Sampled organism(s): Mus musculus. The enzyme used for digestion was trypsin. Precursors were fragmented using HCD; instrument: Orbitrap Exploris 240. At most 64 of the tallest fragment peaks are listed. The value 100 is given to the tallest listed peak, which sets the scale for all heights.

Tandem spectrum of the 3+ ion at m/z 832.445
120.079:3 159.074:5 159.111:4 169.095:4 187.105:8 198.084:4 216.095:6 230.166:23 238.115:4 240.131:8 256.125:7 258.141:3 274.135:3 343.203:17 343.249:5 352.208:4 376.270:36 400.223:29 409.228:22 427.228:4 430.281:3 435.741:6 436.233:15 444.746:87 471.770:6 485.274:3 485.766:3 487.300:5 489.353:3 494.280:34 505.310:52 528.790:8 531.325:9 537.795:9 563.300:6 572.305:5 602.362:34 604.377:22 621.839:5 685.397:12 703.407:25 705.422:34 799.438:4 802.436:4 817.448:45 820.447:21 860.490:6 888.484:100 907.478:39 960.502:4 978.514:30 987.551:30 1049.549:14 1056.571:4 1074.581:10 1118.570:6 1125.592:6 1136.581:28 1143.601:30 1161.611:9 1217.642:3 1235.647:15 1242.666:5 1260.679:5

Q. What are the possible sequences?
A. (+229.16)-ISTATNAVSSVVSAASDTVEK(+229.16)
Posterior probability: 0.99

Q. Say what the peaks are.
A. internal SA 159.074, internal VS-CO 159.111, internal VS-H2O 169.095, internal VS 187.105, internal TN-H2O 198.084, internal TN 216.095, tag ion 230.166, internal AVS-H2O 240.131, internal TAT-H2O 256.125, internal AVS 258.141, internal TAT 274.135, b1 343.249, y1 376.270, b2 430.281, y2-H2O 487.300, y2 505.310, b3 531.325, b4 602.362, y3 604.377, b5-H2O 685.397, b5 703.407, y4 705.422, b6-H2O 799.438, y5-H2O 802.436, b6 817.448, y5 820.447, a7 860.490, b7 888.484, y6 907.478, y7-H2O 960.502, y7 978.514, b8 987.551, y8 1049.549, b9-H2O 1056.571, b9 1074.581, y9-H2O 1118.570, y9 1136.581, b10-H2O 1143.601, b10 1161.611, y10-H2O 1217.642, y10 1235.647, b11-H2O 1242.666, b11 1260.679

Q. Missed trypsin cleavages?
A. No missed sites.

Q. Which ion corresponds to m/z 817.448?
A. m/z 817.448 is labelled b6, which refers to the first 6 residues (ISTATN), charge 1+.

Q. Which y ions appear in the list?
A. y1, y2, y3, y4, y5, y6, y7, y8, y9 and y10.